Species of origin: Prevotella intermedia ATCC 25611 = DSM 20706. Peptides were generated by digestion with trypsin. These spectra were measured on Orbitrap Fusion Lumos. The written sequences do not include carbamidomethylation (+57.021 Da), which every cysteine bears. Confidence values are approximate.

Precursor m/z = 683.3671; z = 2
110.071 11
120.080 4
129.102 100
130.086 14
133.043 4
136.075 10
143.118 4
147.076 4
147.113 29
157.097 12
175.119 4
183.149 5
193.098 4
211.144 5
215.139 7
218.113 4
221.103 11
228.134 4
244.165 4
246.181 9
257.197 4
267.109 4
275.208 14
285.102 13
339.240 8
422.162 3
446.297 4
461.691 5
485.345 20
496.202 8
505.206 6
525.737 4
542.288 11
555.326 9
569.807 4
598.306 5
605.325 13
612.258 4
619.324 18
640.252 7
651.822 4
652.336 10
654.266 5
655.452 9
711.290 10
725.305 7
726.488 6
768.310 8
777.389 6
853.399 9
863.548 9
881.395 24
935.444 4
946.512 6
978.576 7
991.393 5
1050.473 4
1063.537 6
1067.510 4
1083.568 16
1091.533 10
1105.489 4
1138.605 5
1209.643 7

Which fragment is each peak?
129.102	a2
147.113	y1
881.395	b9
485.345	y4
130.086	y1-NH3
275.208	y2
605.325	y11 2+
157.097	b2
110.071	H immonium
1091.533	b11
711.290	b7
853.399	a9
655.452	y6
863.548	y8
339.240	int. PLK
768.310	b8
640.252	b6
1209.643	y11
978.576	y9
726.488	y7
1063.537	a11
183.149	int. LP-CO
211.144	int. LP
1138.605	y10
612.258	a6
228.134	b3
133.043	C(cam) immonium
257.197	y2-H2O
569.807	y10 2+

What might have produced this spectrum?
GVACDHAGLPLKK - high

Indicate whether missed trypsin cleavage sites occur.
1, located after K12.